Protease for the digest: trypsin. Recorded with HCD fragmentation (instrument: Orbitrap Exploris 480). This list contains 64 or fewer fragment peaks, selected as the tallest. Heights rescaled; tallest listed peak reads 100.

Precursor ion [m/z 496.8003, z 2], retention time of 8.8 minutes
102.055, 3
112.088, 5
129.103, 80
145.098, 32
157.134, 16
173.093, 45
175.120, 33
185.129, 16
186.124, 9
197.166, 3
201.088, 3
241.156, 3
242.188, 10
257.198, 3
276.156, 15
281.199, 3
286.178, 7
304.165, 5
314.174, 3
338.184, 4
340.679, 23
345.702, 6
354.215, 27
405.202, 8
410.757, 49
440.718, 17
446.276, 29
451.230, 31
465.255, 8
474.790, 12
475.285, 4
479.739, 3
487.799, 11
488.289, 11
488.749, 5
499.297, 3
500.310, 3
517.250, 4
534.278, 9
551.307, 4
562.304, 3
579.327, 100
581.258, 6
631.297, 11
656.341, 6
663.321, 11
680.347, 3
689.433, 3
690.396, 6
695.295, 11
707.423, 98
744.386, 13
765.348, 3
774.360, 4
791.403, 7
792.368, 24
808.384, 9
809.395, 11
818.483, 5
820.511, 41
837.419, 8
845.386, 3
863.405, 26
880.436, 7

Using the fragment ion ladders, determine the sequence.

The precursor m/z of 496.8003 at charge 2+ translates to a neutral mass of 991.586 Da.

Here is the y series, read from the C-terminus and starting from water plus a proton (19.018):
y1 175.120: +156.102 = R
y2 304.165: +129.045 = E
y3 451.230: +147.065 = F
y4 579.327: +128.097 = K
y5 707.423: +128.096 = K
y6 820.511: +113.088 = L/I
What remains between the final y ion and the whole peptide (MH+)? 172.08 = a gap consistent with A + T

The b ions, taken from the N-terminus, build up from a proton (1.007):
b2 173.093: +172.086 = a gap consistent with A + T
b3 286.178: +113.085 = L/I
b? 689.433: +403.255 = a stretch that the mass alone does not identify
b? 818.483: +129.050 = E
Gap between the last b ion and the whole peptide (MH+, less water): 156.10 = R

Result: <gap 172.086>LKKFER, incomplete where a mass is shown. Any L could be I.

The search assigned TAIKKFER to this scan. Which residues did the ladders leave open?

TA weighs 172.085, for the gap of 172.086.
Peptide mass: 991.581 Da (calculated).

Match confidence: 99%
Fragment annotation: 102.055 (imm(E)) | 112.088 (imm(R-NH3)) | 145.098 (a2) | 157.134 (internal-AI-CO) | 173.093 (b2) | 175.120 (y1) | 185.129 (internal-AI) | 242.188 (internal-IK) | 257.198 (internal-KK) | 286.178 (b3) | 304.165 (y2) | 345.702 (y5-NH3++) | 354.215 (y5++) | 410.757 (y6++) | 446.276 (y7++) | 451.230 (y3) | 487.799 (p-H2O++) | 488.289 (p-NH3++) | 562.304 (y4-NH3) | 579.327 (y4) | 689.433 (b6) | 690.396 (y5-NH3) | 707.423 (y5) | 818.483 (b7) | 820.511 (y6)